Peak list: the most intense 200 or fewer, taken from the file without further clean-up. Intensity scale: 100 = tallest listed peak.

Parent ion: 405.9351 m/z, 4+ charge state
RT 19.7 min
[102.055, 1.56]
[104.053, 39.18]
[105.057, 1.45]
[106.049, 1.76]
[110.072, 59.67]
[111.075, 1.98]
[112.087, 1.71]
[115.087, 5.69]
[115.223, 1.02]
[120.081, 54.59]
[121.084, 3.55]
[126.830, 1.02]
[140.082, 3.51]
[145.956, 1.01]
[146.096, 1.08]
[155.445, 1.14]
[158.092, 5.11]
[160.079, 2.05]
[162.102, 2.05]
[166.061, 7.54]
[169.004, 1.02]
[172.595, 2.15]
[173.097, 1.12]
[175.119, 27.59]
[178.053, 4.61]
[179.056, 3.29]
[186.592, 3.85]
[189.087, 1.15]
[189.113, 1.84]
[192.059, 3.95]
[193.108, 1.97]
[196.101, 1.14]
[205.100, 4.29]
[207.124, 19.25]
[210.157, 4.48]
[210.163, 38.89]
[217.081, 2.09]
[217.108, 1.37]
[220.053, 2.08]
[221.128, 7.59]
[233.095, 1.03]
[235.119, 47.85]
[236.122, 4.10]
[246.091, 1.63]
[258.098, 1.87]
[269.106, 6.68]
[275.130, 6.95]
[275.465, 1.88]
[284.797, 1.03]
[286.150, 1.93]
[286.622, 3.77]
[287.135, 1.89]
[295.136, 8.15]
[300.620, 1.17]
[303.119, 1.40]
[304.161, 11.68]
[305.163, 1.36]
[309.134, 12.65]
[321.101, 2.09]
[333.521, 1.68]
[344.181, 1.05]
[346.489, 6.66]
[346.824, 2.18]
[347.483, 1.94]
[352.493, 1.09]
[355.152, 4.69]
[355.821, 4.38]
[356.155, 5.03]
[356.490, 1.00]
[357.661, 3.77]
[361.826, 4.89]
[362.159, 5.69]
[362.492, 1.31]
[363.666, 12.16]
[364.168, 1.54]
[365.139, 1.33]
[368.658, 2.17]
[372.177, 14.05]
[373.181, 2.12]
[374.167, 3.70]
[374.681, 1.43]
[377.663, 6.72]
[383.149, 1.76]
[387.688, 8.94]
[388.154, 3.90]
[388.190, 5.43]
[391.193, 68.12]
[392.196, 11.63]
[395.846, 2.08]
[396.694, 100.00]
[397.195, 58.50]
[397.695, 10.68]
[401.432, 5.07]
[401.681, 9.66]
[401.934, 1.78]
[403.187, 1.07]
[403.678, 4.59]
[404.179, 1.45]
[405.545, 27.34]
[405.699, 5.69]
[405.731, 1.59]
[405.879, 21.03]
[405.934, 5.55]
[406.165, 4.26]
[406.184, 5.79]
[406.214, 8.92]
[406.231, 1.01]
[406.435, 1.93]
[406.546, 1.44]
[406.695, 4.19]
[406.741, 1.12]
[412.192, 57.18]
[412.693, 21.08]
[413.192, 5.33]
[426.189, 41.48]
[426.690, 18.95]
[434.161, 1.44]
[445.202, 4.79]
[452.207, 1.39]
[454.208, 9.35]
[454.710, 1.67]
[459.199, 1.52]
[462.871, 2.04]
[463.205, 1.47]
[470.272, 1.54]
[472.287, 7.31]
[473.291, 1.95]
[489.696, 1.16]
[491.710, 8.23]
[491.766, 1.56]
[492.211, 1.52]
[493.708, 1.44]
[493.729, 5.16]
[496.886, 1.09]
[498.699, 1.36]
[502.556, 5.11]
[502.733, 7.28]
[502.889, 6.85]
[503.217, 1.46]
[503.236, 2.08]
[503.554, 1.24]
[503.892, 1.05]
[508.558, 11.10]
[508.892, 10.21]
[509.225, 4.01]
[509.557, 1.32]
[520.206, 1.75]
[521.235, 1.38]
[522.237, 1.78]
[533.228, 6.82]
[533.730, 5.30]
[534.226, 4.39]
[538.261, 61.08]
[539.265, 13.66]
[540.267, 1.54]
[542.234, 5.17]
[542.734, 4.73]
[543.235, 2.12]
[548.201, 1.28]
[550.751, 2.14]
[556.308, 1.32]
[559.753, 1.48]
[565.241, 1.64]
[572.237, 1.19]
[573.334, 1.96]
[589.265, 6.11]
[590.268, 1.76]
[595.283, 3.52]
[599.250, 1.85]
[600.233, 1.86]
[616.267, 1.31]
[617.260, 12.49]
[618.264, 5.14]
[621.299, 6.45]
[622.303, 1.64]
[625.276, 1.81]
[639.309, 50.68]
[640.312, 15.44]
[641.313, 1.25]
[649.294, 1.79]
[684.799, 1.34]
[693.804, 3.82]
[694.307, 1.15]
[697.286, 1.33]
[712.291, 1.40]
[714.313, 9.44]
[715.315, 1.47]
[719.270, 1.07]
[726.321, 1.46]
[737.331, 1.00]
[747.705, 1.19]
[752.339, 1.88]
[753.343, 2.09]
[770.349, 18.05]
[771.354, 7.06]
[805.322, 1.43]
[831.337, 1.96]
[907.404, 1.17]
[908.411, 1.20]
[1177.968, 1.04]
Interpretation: PHHMNPHMTFSER (0.99)
Chemical formula: C69H101N23O19S2
Theoretical neutral mass: 1619.7086 Da
Precursor mass error: +1.7 ppm
Matched intensity: 59%
Residues the ladder does not order: none
Peak assignments:
E immonium: 102.055
M immonium: 104.053
M immonium iso1: 105.057
H immonium: 110.072
H immonium iso1: 111.075
R-NH3 immonium: 112.087
F immonium: 120.081
F immonium iso1: 121.084
y(1)-NH3: 158.092
y(1): 175.119
b(3)²⁺: 186.592
SE-CO internal: 189.087
y(3)²⁺: 196.101
MT-CO internal: 205.100
a(2): 207.124
SE internal: 217.081
b(2)-H2O: 217.108
MT internal: 233.095
b(2): 235.119
b(2) iso1: 236.122
MN internal: 246.091
HM internal: 269.106
y(2)-H2O: 286.150
y(2)-NH3: 287.135
b(5)-NH3²⁺: 300.620
y(2): 304.161
y(2) iso1: 305.163
b(5)²⁺: 309.134
a(3): 344.181
b(6)²⁺: 357.661
b(9)³⁺: 361.826
b(9)³⁺ iso1: 362.159
b(9)³⁺ iso2: 362.492
b(3): 372.177
y(3)-H2O: 373.181
y(3)-NH3: 374.167
HMN internal: 383.149
y(3): 391.193
y(3) iso1: 392.196
parent-H2O⁴⁺: 401.432
parent-NH3⁴⁺: 401.681
parent-NH3⁴⁺ iso1: 401.934
parent⁴⁺: 405.934
HHM internal: 406.165
parent⁴⁺ iso1: 406.184
parent⁴⁺ iso2: 406.435
b(7)²⁺: 426.189
b(7)²⁺ iso1: 426.690
y(7)-H2O²⁺: 445.202
y(7)²⁺: 454.208
y(7)²⁺ iso1: 454.710
y(11)³⁺: 462.871
y(11)³⁺ iso1: 463.205
b(8)²⁺: 491.710
b(8)²⁺ iso1: 492.211
y(8)-H2O²⁺: 493.729
y(8)²⁺: 502.733
b(4): 503.217
y(8)²⁺ iso1: 503.236
y(12)³⁺: 508.558
y(12)³⁺ iso1: 508.892
y(12)³⁺ iso2: 509.225
y(12)³⁺ iso3: 509.557
HHMN internal: 520.206
y(4)-NH3: 521.235
b(9)-H2O²⁺: 533.228
b(9)-H2O²⁺ iso1: 533.730
b(9)-H2O²⁺ iso2: 534.226
y(4): 538.261
y(4) iso1: 539.265
y(4) iso2: 540.267
b(9)²⁺: 542.234
b(9)²⁺ iso1: 542.734
b(9)²⁺ iso2: 543.235
y(9)-H2O²⁺: 550.751
y(9)²⁺: 559.753
a(5): 589.265
a(5) iso1: 590.268
b(5)-H2O: 599.250
b(5)-NH3: 600.233
y(10)-H2O²⁺: 616.267
b(5): 617.260
b(5) iso1: 618.264
y(5)-H2O: 621.299
y(5)-H2O iso1: 622.303
y(10)²⁺: 625.276
y(5): 639.309
y(5) iso1: 640.312
y(5) iso2: 641.313
y(11)-H2O²⁺: 684.799
y(11)²⁺: 693.804
y(11)²⁺ iso1: 694.307
b(6)-NH3: 697.286
b(6): 714.313
b(6) iso1: 715.315
y(6)-H2O: 752.339
y(6): 770.349
y(6) iso1: 771.354
y(7): 907.404
y(7) iso1: 908.411

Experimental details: Origin (species): Homo sapiens. Recorded for this sample: strain: U2OS; material: cells; extract: SUMO-modified peptides enriched; method: Q Exactive HF, fractionated; fraction: fraction 4. Dissociation method: HCD.